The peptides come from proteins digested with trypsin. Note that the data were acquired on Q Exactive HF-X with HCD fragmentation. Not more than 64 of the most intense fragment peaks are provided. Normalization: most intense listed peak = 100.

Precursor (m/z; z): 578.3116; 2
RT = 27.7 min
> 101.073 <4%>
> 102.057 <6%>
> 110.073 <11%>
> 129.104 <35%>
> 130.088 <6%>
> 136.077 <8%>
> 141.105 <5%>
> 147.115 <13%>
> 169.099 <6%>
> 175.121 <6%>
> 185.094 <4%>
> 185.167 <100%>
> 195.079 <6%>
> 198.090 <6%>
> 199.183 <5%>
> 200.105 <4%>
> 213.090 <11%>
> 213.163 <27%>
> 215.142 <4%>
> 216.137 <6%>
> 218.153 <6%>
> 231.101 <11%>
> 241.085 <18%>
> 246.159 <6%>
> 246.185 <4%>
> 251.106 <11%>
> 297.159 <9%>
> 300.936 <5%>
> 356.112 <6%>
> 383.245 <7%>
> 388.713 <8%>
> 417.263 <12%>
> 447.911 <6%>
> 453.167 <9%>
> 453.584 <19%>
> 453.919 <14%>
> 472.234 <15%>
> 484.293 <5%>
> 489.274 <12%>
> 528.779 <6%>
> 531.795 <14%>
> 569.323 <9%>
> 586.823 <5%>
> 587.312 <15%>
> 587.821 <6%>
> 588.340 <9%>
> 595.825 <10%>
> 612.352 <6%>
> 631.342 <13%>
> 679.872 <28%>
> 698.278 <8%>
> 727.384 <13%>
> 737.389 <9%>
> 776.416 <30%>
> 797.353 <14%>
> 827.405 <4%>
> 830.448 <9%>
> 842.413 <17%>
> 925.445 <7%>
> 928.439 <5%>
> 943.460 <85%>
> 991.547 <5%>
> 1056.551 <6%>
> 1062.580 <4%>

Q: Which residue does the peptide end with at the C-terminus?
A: Lysine, i.e. K.

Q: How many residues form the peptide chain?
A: It contains 10 residues.

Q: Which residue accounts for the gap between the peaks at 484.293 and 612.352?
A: The spacing of 128.059 matches glutamine (Q), whose residue mass is 128.059.

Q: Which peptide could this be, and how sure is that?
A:
* VITDDQTHVK (very high, 99%)

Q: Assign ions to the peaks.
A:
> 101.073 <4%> imm. Q
> 102.057 <6%> ?
> 110.073 <11%> imm. H
> 129.104 <35%> y1-H2O
> 130.088 <6%> y1-NH3
> 136.077 <8%> ?
> 141.105 <5%> ?
> 147.115 <13%> y1
> 169.099 <6%> ?
> 175.121 <6%> ?
> 185.094 <4%> ?
> 185.167 <100%> a2
> 195.079 <6%> ?
> 198.090 <6%> ?
> 199.183 <5%> ?
> 200.105 <4%> ?
> 213.090 <11%> ?
> 213.163 <27%> b2
> 215.142 <4%> internal IT
> 216.137 <6%> ?
> 218.153 <6%> ?
> 231.101 <11%> ?
> 241.085 <18%> ?
> 246.159 <6%> ?
> 246.185 <4%> y2
> 251.106 <11%> ?
> 297.159 <9%> ?
> 300.936 <5%> ?
> 356.112 <6%> ?
> 383.245 <7%> y3
> 388.713 <8%> ?
> 417.263 <12%> ?
> 447.911 <6%> ?
> 453.167 <9%> ?
> 453.584 <19%> ?
> 453.919 <14%> ?
> 472.234 <15%> y8 2+
> 484.293 <5%> y4
> 489.274 <12%> ?
> 528.779 <6%> y9 2+
> 531.795 <14%> ?
> 569.323 <9%> ?
> 586.823 <5%> ?
> 587.312 <15%> ?
> 587.821 <6%> ?
> 588.340 <9%> ?
> 595.825 <10%> ?
> 612.352 <6%> y5
> 631.342 <13%> ?
> 679.872 <28%> ?
> 698.278 <8%> ?
> 727.384 <13%> y6
> 737.389 <9%> ?
> 776.416 <30%> ?
> 797.353 <14%> ?
> 827.405 <4%> ?
> 830.448 <9%> ?
> 842.413 <17%> y7
> 925.445 <7%> y8-H2O
> 928.439 <5%> ?
> 943.460 <85%> y8
> 991.547 <5%> ?
> 1056.551 <6%> y9
> 1062.580 <4%> ?

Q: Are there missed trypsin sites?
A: Zero missed sites.

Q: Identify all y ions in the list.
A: y1, y2, y3, y4, y5, y6, y7, y8 and y9.